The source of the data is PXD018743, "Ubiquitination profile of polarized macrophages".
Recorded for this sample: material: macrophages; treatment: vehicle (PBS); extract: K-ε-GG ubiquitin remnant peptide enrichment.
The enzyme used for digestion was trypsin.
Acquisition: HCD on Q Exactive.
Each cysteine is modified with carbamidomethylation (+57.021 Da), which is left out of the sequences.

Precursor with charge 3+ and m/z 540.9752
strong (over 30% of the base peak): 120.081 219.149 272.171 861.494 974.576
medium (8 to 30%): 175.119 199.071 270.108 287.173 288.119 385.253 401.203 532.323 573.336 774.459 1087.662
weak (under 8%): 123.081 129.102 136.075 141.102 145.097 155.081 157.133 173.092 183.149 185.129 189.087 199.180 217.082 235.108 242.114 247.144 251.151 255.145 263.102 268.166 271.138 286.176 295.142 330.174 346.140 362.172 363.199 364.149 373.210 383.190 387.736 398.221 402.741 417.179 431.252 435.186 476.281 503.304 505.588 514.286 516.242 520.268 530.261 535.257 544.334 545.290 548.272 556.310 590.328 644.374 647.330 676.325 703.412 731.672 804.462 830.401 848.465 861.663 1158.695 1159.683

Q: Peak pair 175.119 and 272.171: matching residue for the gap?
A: A residue mass of 97.053, that of proline (P), matches the observed gap of 97.052.

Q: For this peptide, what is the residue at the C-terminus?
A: Residue: arginine (R).

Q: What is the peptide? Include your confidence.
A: VFDTALISK(gg)FIPR (99%)

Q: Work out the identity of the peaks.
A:
120.081	F immonium
145.097	int. TA-CO
155.081	int. TA-H2O
157.133	int. AL-CO
173.092	int. TA
175.119	y1
185.129	int. AL
189.087	int. DT-CO
199.071	int. DT-H2O
217.082	int. DT
219.149	a2
235.108	int. FD-CO
247.144	b2
255.145	y2-NH3
263.102	int. FD
268.166	int. TAL-H2O
270.108	int. DTA-H2O
272.171	y2
286.176	int. TAL
288.119	int. DTA
330.174	int. SK(gg)
346.140	int. FDT-H2O
362.172	b3
364.149	int. FDT
385.253	y3
387.736	y5^2+
401.203	int. DTAL
431.252	y6^2+
435.186	int. FDTA
516.242	b5-H2O
532.323	y4
544.334	y8^2+
590.328	int. ISK(gg)F
774.459	y5
861.494	y6
974.576	y7
1087.662	y8
1158.695	y9

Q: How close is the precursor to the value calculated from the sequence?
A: The m/z calculates to 540.9751, so the error is +0.2 ppm.

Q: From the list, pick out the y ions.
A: y1, y2, y3, y4, y5, y6, y7, y8 and y9.